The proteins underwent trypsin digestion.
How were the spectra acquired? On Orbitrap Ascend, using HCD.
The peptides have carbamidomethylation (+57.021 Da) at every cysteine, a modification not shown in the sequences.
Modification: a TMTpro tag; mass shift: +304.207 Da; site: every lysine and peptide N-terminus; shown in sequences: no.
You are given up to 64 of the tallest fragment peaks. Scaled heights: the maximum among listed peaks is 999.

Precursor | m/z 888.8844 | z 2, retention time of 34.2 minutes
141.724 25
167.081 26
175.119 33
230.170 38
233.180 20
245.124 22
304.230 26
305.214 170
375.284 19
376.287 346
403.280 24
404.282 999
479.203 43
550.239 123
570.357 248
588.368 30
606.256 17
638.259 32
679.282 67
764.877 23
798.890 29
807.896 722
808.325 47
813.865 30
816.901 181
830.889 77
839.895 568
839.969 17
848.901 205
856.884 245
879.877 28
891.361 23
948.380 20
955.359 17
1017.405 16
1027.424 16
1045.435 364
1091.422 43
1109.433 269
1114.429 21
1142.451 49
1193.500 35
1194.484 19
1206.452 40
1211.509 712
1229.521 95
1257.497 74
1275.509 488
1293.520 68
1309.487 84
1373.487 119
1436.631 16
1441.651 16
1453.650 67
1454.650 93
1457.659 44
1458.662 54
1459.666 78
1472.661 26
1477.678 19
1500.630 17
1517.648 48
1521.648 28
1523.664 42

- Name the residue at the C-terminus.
  Arginine (R).

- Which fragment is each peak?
  175.119 (y1), 245.124 (y2-NH3), 305.214 (tag ion), 376.287 (a1), 404.282 (b1), 479.203 (y4), 550.239 (y5), 570.357 (b3-H3PO4), 638.259 (y12-H3PO4^2), 679.282 (y6), 808.325 (y7), 839.895 (prec-H3PO4^2), 856.884 (prec-CH4SO^2), 879.877 (prec-H2O^2), 891.361 (y8-CH4SO), 948.380 (y9-CH4SO), 955.359 (y8), 1045.435 (y10-CH4SO), 1091.422 (y10-H2O), 1109.433 (y10), 1275.509 (y12-H3PO4), 1309.487 (y12-CH4SO), 1373.487 (y12)

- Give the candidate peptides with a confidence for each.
  * VPS[Phospho]PGM[Oxidation]EEAGCSR	almost certain

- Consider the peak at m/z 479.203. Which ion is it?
  The ion observed at m/z 479.203 is y4. It represents the last 4 residues (GCSR), charge 1+.

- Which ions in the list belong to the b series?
  b1.